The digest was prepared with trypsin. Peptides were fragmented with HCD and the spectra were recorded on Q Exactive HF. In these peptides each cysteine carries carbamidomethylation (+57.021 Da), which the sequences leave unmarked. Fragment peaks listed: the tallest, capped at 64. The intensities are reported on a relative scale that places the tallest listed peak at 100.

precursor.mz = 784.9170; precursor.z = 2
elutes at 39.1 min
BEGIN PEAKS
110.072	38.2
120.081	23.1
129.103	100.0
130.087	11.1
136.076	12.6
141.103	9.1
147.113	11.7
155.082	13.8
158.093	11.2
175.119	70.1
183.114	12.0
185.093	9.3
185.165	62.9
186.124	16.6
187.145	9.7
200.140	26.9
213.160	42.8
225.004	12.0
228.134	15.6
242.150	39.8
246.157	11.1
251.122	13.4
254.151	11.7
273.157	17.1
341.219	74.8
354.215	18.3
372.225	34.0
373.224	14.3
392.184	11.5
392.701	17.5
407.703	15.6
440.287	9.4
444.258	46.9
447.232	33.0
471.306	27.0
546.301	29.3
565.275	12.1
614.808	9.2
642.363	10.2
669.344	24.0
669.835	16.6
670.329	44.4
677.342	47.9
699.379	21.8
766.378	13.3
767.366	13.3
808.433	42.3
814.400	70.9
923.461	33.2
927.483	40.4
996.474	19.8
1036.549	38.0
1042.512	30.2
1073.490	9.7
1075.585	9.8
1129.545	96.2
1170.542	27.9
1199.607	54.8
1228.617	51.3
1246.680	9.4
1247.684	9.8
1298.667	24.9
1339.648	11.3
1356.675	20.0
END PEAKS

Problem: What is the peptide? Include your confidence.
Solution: VLQVSDIHMVSGQR - confident, 99%

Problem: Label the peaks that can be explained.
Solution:
110.072  imm(H)
158.093  y1-NH3
175.119  y1
185.165  a2
200.140  internal-QV-CO
213.160  b2
228.134  internal-QV
242.150  internal-LQ
341.219  b3
407.703  y7++
440.287  b4
447.232  y4
546.301  y5
565.275  y10++
614.808  y11++
669.835  y12-H2O++
670.329  y12-NH3++
677.342  y6
814.400  y7
927.483  y8
1042.512  y9
1129.545  y10
1228.617  y11
1339.648  y12-NH3
1356.675  y12

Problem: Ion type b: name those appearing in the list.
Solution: b2, b3 and b4.

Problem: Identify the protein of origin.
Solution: Metallophosphoesterase (OGH68_19990, A0ABY6ICC9), residues 53 to 66.